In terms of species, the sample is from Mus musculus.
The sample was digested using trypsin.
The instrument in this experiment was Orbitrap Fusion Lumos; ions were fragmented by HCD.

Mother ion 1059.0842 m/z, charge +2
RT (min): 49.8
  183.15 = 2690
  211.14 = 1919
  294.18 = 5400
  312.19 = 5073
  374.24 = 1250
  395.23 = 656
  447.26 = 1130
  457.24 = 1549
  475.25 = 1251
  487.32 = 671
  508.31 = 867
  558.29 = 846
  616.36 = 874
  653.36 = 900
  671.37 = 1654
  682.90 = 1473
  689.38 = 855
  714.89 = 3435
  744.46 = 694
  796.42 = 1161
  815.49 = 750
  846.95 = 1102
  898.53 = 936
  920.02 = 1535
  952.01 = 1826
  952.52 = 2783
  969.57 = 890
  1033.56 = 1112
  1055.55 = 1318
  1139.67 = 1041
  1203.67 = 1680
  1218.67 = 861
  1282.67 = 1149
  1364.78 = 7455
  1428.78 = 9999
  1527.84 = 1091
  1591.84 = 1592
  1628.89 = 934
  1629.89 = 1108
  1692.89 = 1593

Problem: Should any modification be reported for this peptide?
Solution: Reportable modification: yes; oxidation on M12.

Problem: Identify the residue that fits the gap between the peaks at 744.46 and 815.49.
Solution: Subtraction gives 71.03, which matches the residue mass of alanine (A) (71.04).

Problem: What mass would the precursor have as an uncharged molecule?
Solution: 2116.154 Da, which is the difference m/z − 1.00728 multiplied by 2.

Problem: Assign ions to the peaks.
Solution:
374.24 y4
487.32 y5
616.36 y6
744.46 y7
815.49 y8
1033.56 y10
1203.67 y12
1428.78 y14
714.89 y14^2
1591.84 y15
796.42 y15^2
1692.89 y16
846.95 y16^2
952.01 y18^2
312.19 b3
689.38 b6
898.53 y9-64
969.57 y10-64
1139.67 y12-64
1364.78 y14-64
682.90 y14-64^2
1527.84 y15-64
1628.89 y16-64
920.02 y18-64^2
294.18 b3-18
508.31 b5-18
671.37 b6-18
183.15 internal PI-28
211.14 internal PI
475.25 internal PITY
952.52 y18^2+i
1629.89 y16-64+i

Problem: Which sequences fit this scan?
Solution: LTPITYPQGLAM[Oxidation]AKEIGAVK
Estimated confidence: firm

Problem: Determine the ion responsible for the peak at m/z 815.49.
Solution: For m/z 815.49, the assignment is y8: the last 8 residues (AKEIGAVK), charge 1+.

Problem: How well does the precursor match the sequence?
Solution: m/z (calc) = 1059.0874; error = -3.0 ppm.